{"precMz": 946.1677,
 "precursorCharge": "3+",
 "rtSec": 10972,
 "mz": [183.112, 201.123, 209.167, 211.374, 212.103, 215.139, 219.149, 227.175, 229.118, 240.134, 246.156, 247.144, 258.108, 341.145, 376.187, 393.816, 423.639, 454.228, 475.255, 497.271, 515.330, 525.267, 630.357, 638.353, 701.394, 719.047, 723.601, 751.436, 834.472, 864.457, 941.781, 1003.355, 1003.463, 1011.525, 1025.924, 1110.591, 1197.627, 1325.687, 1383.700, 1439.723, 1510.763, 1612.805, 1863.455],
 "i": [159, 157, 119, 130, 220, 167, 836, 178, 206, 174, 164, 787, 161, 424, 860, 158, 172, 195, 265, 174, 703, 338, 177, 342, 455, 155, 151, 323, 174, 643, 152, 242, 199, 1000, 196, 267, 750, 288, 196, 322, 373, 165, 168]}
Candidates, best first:
#1 FVEVPGGEIALLTAGGGASVFYADAVVAR (0.99)
Modifications: none | Theoretical neutral mass: 2835.4807 Da | Precursor mass error: +0.2 ppm | Explained intensity: 74% | From protein: Citrate lyase, subunit1 (CT1089, Q8KDG1) | Protein positions: 253-281 | Taxon: Chlorobaculum tepidum | Measured neutral mass: 2835.481 Da | Residues the ladder does not order: F1-V2, P5-T13, G17-A18, A25-V27, A28-R29
Fragment assignments:
246.156 y2 +AR
515.330 y5 +AVV
630.357 y6 +D
701.394 y7 +A
864.457 y8 +Y
1011.525 y9 +F
1110.591 y10 +V
1197.627 y11 +S
1325.687 y13 +GA
1439.723 y15 +GG
1510.763 y16 +A
247.144 b2 +FV
376.187 b3 +E
475.255 b4 +V
219.149 a2
201.123 VE-CO internal
212.103 PGG internal
215.139 LT internal
227.175 LL internal
229.118 VE internal
258.108 ADA internal
341.145 PGGE internal
454.228 PGGEI internal
525.267 PGGEIA internal

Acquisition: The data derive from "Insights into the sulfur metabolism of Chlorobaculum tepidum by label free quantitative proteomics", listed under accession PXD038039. Taxon: Chlorobaculum tepidum TLS. Digestion enzyme: trypsin. Fragmentation type: HCD.